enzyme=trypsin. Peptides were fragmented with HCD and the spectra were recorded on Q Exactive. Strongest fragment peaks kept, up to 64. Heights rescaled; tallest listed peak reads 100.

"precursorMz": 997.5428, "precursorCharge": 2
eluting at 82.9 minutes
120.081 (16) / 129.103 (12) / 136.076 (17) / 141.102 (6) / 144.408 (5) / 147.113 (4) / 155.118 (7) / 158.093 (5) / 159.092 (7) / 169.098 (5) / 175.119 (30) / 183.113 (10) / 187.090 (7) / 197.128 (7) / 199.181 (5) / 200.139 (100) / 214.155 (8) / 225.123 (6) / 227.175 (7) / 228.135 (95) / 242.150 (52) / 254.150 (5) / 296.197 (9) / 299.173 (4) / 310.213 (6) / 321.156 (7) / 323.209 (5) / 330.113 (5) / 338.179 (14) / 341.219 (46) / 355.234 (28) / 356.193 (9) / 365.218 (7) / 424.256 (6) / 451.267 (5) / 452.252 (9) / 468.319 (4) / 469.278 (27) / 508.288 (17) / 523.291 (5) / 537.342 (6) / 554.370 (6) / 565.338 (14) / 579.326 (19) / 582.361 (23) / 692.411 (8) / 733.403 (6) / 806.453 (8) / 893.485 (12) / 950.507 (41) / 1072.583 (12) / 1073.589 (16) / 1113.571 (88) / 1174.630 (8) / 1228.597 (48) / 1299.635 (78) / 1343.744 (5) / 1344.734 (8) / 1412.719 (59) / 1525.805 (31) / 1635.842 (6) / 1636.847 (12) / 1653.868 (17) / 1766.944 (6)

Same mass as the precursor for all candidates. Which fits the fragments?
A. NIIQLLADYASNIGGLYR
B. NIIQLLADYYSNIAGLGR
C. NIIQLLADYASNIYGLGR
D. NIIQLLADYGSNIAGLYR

D: NIIQLLADYGSNIAGLYR.

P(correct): 0.99
Assigned peaks:
| m/z | ion |
|---|---|
| 175.119 | y1 |
| 338.179 | y2 |
| 451.267 | y3 |
| 508.288 | y4 |
| 579.326 | y5 |
| 692.411 | y6 |
| 806.453 | y7 |
| 893.485 | y8 |
| 950.507 | y9 |
| 1113.571 | y10 |
| 1228.597 | y11 |
| 1299.635 | y12 |
| 1412.719 | y13 |
| 1525.805 | y14 |
| 1653.868 | y15 |
| 1766.944 | y16 |
| 228.135 | b2 |
| 341.219 | b3 |
| 469.278 | b4 |
| 582.361 | b5 |
| 158.093 | y1-NH3 |
| 321.156 | y2-NH3 |
| 1635.842 | y15-H2O |
| 1636.847 | y15-NH3 |
| 323.209 | b3-H2O |
| 452.252 | b4-NH3 |
| 565.338 | b5-NH3 |
| 200.139 | a2 |
| 554.370 | a5 |
| 199.181 | II-CO internal |
| 214.155 | IQ-CO internal |
| 227.175 | II internal |
| 242.150 | IQ internal |
| 299.173 | NIA internal |
| 355.234 | IIQ internal |
| 356.193 | NIAG internal |
| 468.319 | IIQL internal |
| 136.076 | imm. Y |